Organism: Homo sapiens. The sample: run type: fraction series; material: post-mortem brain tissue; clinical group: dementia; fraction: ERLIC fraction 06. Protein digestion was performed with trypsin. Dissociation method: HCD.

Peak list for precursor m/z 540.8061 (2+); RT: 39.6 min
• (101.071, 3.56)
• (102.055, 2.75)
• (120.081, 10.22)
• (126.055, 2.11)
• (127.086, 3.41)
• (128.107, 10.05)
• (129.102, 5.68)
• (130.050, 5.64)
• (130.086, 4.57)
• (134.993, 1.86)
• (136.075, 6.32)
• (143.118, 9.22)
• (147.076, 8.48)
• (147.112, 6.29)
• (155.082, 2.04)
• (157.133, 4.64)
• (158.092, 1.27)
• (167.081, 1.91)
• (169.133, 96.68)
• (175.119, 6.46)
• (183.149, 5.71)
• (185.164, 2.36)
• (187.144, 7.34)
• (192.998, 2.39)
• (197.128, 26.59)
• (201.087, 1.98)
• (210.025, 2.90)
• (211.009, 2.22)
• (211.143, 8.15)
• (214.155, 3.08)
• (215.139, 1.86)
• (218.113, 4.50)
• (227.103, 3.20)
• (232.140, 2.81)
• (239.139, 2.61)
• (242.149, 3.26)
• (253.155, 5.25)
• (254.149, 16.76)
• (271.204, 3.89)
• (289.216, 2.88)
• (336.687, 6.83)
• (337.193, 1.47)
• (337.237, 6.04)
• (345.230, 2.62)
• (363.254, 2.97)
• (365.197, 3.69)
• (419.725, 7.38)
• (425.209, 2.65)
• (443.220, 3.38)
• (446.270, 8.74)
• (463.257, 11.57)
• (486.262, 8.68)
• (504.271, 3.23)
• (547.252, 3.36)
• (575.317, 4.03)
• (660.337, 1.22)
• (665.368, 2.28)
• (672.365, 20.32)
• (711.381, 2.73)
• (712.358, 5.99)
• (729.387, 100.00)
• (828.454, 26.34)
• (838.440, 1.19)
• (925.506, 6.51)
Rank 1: [+42.0106]-IPVGPETLGR
Certainty: 99%
Chemical formula: C48H81N13O15
Calculated monoisotopic mass: 1079.5975 Da
Error: +0.1 ppm
Share of listed intensity explained: 70%
Bond coverage: 8 of 9
Source protein: ATP synthase F(1) complex subunit beta, mitochondrial (ATP5F1B, P06576)
Position in protein: 134-143
Taxon: Homo sapiens
Residues the ladder does not order: T7-L8
Fragment ions: y7 = 729.39; internal PV-CO = 169.13; internal PV = 197.13; y8 = 828.45; y6 = 672.37; internal PVG = 254.15; y9^2 = 463.26; a1 = 128.11; y4 = 446.27; internal TL-CO = 187.14; y6^2 = 336.69; y9 = 925.51; y1 = 175.12; y7-NH3 = 712.36; b2 = 253.16; y5 = 575.32; y7^2 = 365.20; internal GP-CO = 127.09; internal PE = 227.10; y2 = 232.14; imm(E) = 102.06; y7-H2O = 711.38; internal GP = 155.08; internal TL = 215.14; y1-NH3 = 158.09